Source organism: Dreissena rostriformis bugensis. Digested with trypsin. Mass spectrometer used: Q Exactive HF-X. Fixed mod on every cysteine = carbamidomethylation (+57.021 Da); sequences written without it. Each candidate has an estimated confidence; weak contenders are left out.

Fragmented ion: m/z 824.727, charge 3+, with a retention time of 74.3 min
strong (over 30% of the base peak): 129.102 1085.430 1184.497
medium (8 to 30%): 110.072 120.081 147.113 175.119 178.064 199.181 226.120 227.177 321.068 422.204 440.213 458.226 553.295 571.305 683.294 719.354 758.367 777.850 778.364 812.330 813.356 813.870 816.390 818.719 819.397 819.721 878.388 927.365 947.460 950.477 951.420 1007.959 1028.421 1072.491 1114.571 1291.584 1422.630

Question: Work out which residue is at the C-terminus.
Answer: It is arginine (R).

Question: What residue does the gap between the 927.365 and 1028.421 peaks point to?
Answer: A difference of 101.056 is observed; it matches threonine (T), residue mass 101.048.

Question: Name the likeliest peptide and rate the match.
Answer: EAKELFEAGANKVGTDESCFNR [90%]

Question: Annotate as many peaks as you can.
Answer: 120.081: immonium F | 175.119: y1 | 440.213: b4-H2O | 458.226: b4 | 553.295: b5-H2O | 571.305: b5 | 683.294: y5 | 777.850: y14++ | 812.330: y6 | 813.356: y15++ | 818.719: p-H2O+++ | 927.365: y7 | 951.420: y17++ | 1007.959: y18++ | 1028.421: y8 | 1072.491: y19++ | 1085.430: y9 | 1184.497: y10

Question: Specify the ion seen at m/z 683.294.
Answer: The peak at m/z 683.294 is the ion y5, which here means the last 5 residues (SCFNR), charge 1+.

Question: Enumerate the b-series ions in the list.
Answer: b4 and b5.

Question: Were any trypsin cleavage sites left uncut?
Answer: After K3 and K12; 2 in total.